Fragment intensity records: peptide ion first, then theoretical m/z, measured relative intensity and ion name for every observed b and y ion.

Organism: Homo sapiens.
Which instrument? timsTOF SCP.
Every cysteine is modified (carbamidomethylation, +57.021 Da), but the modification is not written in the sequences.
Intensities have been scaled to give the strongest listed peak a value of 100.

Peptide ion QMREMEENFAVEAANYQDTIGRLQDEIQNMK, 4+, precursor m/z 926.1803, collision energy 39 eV
- 467.691=50 <b7 2+>
- 520.255=30 <y4>
- 524.713=91 <b8 2+>
- 598.247=100 <b9 2+>
- 633.339=52 <y5>
- 633.766=95 <b10 2+>
- 637.830=29 <y10 2+>
- 666.340=59 <y11 2+>
- 683.300=88 <b11 2+>
- 747.821=51 <b12 2+>
- 773.406=18 <y13 2+>
- 783.340=66 <b13 2+>
- 805.333=37 <b6>
- 818.858=84 <b14 2+>
- 830.920=66 <y14 2+>
- 894.949=74 <y15 2+>
- 934.376=52 <b7>
- 976.481=59 <y16 2+>
- 1033.502=69 <y17 2+>
- 1048.419=58 <b8>
- 1069.021=60 <y18 2+>
- 1104.539=36 <y19 2+>
- 1169.061=44 <y20 2+>
- 1195.487=25 <b9>
- 1214.531=44 <b21 2+>
- 1218.595=36 <y21 2+>
- 1254.113=77 <y22 2+>
- 1266.524=21 <b10>
- 1327.648=32 <y23 2+>
- 1470.666=28 <b25 2+>

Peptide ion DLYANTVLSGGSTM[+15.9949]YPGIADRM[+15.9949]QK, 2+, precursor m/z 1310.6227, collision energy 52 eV
- 578.308=100 <y4>
- 764.372=84 <y6>
- 777.378=63 <b7>
- 890.462=66 <b8>
- 977.494=31 <b9>
- 1031.530=52 <y9>
- 1034.515=100 <b10>
- 1194.594=66 <y10>

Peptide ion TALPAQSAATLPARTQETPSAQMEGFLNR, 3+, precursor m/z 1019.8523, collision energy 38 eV
- 286.176=87 <b3>
- 383.229=55 <b4>
- 402.246=55 <y3>
- 454.266=62 <b5>
- 549.314=32 <y4>
- 582.325=95 <b6>
- 606.336=55 <y5>
- 625.303=95 <y11 2+>
- 669.357=71 <b7>
- 675.827=47 <y12 2+>
- 735.378=97 <y6>
- 740.394=65 <b8>
- 789.934=76 <b16 2+>
- 811.431=77 <b9>
- 854.902=79 <y15 2+>
- 912.479=15 <b10>
- 932.952=38 <y16 2+>
- 994.477=83 <y8>
- 997.021=60 <b20 2+>
- 1016.997=91 <y18 2+>
- 1025.563=69 <b11>
- 1065.515=33 <y9>
- 1073.539=26 <y19 2+>
- 1124.063=64 <y20 2+>
- 1152.547=8 <y10>
- 1159.582=98 <y21 2+>
- 1195.100=100 <y22 2+>
- 1238.616=76 <y23 2+>
- 1249.599=57 <y11>
- 1386.690=61 <y26 2+>

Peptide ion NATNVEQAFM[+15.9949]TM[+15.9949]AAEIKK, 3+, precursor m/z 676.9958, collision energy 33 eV
- 287.135=45 <b3>
- 401.178=53 <b4>
- 527.767=100 <y9 2+>
- 588.372=29 <y5>
- 659.409=45 <y6>
- 814.905=38 <y14 2+>
- 871.926=37 <y15 2+>
- 907.492=30 <y8>
- 922.450=38 <y16 2+>

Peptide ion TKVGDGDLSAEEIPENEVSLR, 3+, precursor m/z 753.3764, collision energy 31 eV
- 329.218=41 <b3>
- 375.235=28 <y3>
- 472.246=57 <y8 2+>
- 472.738=73 <b10 2+>
- 474.303=30 <y4>
- 528.788=52 <y9 2+>
- 537.259=41 <b11 2+>
- 601.780=71 <b12 2+>
- 603.346=21 <y5>
- 658.322=48 <b13 2+>
- 693.349=31 <y12 2+>
- 706.849=36 <b14 2+>
- 717.389=14 <y6>
- 786.399=4 <b8>
- 846.432=16 <y7>
- 873.431=58 <b9>
- 943.484=100 <y8>
- 944.468=15 <b10>
- 1056.568=7 <y9>
- 1073.511=25 <b11>
- 1185.611=20 <y10>
- 1202.554=44 <b12>
- 1315.638=16 <b13>

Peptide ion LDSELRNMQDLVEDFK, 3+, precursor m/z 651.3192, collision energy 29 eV
- 414.714=98 <b7 2+>
- 445.193=96 <b4>
- 538.251=60 <y4>
- 544.264=100 <b9 2+>
- 637.319=55 <y5>
- 714.378=35 <b6>
- 750.403=47 <y6>
- 754.382=69 <y12 2+>
- 818.904=90 <y13 2+>
- 862.420=68 <y14 2+>
- 865.430=54 <y7>
- 919.933=73 <y15 2+>
- 959.461=14 <b8>

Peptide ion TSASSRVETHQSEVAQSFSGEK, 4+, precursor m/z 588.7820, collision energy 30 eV
- 333.177=8 <y3>
- 420.209=40 <y4>
- 567.277=100 <y5>
- 636.302=86 <b12 2+>
- 654.309=50 <y6>
- 700.824=64 <b13 2+>
- 750.358=7 <b14 2+>
- 782.368=39 <y7>
- 785.876=97 <b15 2+>
- 893.422=62 <b17 2+>

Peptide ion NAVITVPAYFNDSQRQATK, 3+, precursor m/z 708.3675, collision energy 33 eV
- 285.156=30 <b3>
- 319.198=22 <y3>
- 398.240=24 <b4>
- 447.256=38 <y4>
- 499.287=5 <b5>
- 597.797=43 <y10 2+>
- 598.356=23 <b6>
- 603.357=25 <y5>
- 679.328=29 <y11 2+>
- 714.847=31 <y12 2+>
- 763.373=100 <y13 2+>
- 812.908=37 <y14 2+>
- 818.448=17 <y7>
- 863.431=48 <y15 2+>
- 919.973=56 <y16 2+>
- 933.475=25 <y8>
- 969.508=30 <y17 2+>
- 1047.518=31 <y9>

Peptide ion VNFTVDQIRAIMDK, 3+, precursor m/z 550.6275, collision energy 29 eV
- 197.094=96 <y3 2+>
- 214.119=33 <b2>
- 393.180=65 <y3>
- 462.235=51 <b4>
- 487.776=52 <y8 2+>
- 506.264=41 <y4>
- 545.290=56 <y9 2+>
- 577.301=41 <y5>
- 594.824=61 <y10 2+>
- 645.348=56 <y11 2+>
- 718.882=100 <y12 2+>
- 733.403=37 <y6>
- 775.903=51 <y13 2+>
- 846.487=46 <y7>
- 974.545=39 <y8>
- 1073.574=35 <b9>
- 1089.572=27 <y9>
- 1188.641=10 <y10>

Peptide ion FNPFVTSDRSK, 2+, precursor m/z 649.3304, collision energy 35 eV
- 262.119=19 <b2>
- 359.171=17 <b3>
- 390.246=17 <y3>
- 505.273=10 <y4>
- 506.240=17 <b4>
- 592.305=37 <y5>
- 605.308=11 <b5>
- 693.353=100 <y6>
- 706.356=4 <b6>
- 792.421=82 <y7>
- 793.388=6 <b7>
- 908.415=5 <b8>
- 939.489=26 <y8>
- 1036.542=29 <y9>
- 1064.516=3 <b9>
- 1150.585=2 <y10>

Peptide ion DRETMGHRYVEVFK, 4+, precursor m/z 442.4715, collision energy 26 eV
- 272.135=47 <b2>
- 294.181=46 <y2>
- 393.250=43 <y3>
- 401.178=43 <b3>
- 470.766=56 <y7 2+>
- 492.227=50 <b8 2+>
- 502.226=100 <b4>
- 522.292=40 <y4>
- 539.296=34 <y8 2+>
- 567.806=54 <y9 2+>
- 621.361=30 <y5>
- 623.293=73 <b10 2+>
- 633.327=48 <y10 2+>
- 687.815=67 <b11 2+>
- 690.288=21 <b6>
- 737.349=63 <b12 2+>
- 784.424=37 <y6>
- 940.525=41 <y7>
- 983.448=18 <b8>